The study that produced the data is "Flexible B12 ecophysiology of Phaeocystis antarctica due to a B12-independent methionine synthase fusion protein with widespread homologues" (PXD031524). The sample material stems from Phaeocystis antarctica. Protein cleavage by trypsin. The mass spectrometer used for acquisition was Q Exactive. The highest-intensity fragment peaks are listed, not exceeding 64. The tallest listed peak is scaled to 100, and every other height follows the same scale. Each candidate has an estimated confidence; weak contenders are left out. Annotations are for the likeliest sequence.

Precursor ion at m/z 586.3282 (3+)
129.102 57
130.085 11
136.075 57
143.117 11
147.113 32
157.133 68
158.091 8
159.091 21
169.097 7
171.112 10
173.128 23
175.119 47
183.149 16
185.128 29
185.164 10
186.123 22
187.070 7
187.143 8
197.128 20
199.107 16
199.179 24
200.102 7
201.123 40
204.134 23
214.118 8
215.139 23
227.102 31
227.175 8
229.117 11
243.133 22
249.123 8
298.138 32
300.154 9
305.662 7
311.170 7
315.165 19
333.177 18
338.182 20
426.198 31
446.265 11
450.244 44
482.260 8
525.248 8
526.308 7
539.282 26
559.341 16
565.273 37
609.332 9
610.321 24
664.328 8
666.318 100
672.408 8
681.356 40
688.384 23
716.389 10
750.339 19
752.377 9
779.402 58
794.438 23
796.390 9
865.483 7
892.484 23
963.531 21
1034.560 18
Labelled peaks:
175.119: y1
450.244: y3
565.273: y4
666.318: y5
779.402: y6
892.484: y7
963.531: y8
1034.560: y9
185.128: b2
482.260: b5
610.321: b6
794.438: b8
865.483: b9
158.091: y1-NH3
157.133: a2
298.138: int PEA
426.198: int PEAQ
539.282: int PEAQL
Rank 1: ALPEAQLAALITDQFR
Assignment confidence: highly likely, 90%
Chemical formula: C79H129N21O24
Calculated monoisotopic mass: 1755.9519 Da
Intensity explained: 43%
From protein: glutamate--tRNA ligase (PANT1444_LOCUS14954, A0A7S0EZM0)
Location: 345-360